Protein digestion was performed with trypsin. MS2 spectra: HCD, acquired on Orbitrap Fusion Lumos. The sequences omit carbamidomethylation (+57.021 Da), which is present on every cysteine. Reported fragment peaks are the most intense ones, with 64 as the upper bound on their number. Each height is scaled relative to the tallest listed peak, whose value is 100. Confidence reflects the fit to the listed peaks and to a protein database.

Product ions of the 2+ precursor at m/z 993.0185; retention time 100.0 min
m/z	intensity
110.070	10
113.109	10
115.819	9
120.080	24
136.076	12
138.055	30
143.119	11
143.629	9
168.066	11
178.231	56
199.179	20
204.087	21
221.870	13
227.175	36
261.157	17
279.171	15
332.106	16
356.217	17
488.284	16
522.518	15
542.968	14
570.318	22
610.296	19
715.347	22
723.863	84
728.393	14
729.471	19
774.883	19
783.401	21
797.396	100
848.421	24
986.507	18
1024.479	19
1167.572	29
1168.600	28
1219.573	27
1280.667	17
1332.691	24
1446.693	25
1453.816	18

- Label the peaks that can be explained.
  imm F 120.08, imm Y 136.08, a2+ 199.18, b2+ 227.18, y2+ 279.17, b3+ 356.22, int(LNFI) 488.28, b5+ 570.32, b10++ 610.30, b12-NH3++ 715.35, b12++ 723.86, b13++ 797.40, b10+ 1219.57, b11+ 1332.69, b12+ 1446.69

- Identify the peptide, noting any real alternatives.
  ILEDVKQDDYLNFILF
Posterior probability: 99%

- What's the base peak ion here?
  The annotation at m/z 797.396 is b13++, which stands for the first 13 residues (ILEDVKQDDYLNF), charge 2+.

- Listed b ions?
  b2, b3, b5, b10, b11, b12 and b13.

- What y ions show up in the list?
  y2.

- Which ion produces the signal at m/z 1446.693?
  The identity of the m/z 1446.693 peak is b12+: the first 12 residues (ILEDVKQDDYLN), charge 1+.